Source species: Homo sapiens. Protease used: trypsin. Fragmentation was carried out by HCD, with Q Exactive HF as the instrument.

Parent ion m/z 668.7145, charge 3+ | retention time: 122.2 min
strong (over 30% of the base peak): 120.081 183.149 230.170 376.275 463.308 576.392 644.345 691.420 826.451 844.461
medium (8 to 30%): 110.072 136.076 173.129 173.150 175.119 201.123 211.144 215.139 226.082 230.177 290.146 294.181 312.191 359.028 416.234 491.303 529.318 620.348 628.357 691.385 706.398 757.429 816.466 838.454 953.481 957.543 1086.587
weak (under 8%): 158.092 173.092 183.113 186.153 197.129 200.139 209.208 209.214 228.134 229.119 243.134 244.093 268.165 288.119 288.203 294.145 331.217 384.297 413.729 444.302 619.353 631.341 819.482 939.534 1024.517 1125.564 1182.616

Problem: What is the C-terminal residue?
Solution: Lysine, i.e. K.

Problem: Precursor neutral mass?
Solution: A neutral mass of 2003.122 Da follows from (m/z − 1.00728) × 3.

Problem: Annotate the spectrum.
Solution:
- y1, 376.275
- y2, 463.308
- y3, 576.392
- y4, 691.420
- b2, 416.234
- b3, 529.318
- b4, 644.345
- b5, 757.429
- b6, 844.461
- b7, 957.543
- b8, 1086.587
- b6-H2O, 826.451
- b7-H2O, 939.534
- b9-H2O, 1182.616
- a6, 816.466
- internal LS-CO, 173.129
- internal LS-H2O, 183.113
- internal NL-CO, 200.139
- internal LS, 201.123
- internal EL-CO, 215.139
- internal EN-H2O, 226.082
- internal NL, 228.134
- internal LD, 229.119
- internal EL, 243.134
- internal EN, 244.093
- whole tag, 230.170

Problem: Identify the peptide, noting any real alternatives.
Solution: [TMT6plex]-GELDLSLENLDLSK[TMT6plex]
Posterior probability: 0.99

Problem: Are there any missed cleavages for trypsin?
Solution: Zero.

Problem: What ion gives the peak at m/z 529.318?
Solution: m/z 529.318: b3, the first 3 residues (GEL), charge 1+.

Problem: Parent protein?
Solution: OTU domain-containing protein 4 (OTUD4, Q01804), residues 888 to 901.

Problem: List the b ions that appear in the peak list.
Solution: b2, b3, b4, b5, b6, b7 and b8.